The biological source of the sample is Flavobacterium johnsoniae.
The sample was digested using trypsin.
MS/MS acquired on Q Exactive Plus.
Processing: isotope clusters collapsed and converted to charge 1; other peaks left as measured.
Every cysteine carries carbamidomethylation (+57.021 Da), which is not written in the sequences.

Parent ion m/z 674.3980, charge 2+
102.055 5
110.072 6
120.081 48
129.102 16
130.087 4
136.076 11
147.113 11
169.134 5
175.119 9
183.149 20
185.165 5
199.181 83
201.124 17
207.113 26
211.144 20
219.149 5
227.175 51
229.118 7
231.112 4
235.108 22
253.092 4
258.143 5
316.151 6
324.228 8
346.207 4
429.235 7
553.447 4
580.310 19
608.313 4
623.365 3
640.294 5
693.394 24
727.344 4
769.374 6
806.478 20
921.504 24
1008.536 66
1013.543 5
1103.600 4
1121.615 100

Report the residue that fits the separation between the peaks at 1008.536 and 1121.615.
The gap comes to 113.079. The residue that fits is leucine or isoleucine (L/I), residue mass 113.084.

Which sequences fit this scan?
IILSDILYIER
P(correct): 0.99

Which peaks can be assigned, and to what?
| m/z | ion |
|---|---|
| 175.119 | y1 |
| 580.310 | y4 |
| 693.394 | y5 |
| 806.478 | y6 |
| 921.504 | y7 |
| 1008.536 | y8 |
| 1121.615 | y9 |
| 227.175 | b2 |
| 1103.600 | y9-H2O |
| 199.181 | a2 |
| 201.124 | internal LS |
| 229.118 | internal DI |
| 316.151 | internal LSD |
| 429.235 | internal ILSD |
| 102.055 | Imm-E |
| 136.076 | Imm-Y |

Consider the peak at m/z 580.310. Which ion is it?
Peak m/z 580.310 -> y4: the last 4 residues (YIER), charge 1+.

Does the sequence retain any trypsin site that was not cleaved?
None were missed.

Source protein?
Pectate lyase superfamily protein domain-containing protein (SAMN05444388_11268, A0A1M5TWR4), residues 99 to 109; it is shared, with other genes numbering 1.

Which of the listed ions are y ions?
y1, y4, y5, y6, y7, y8 and y9.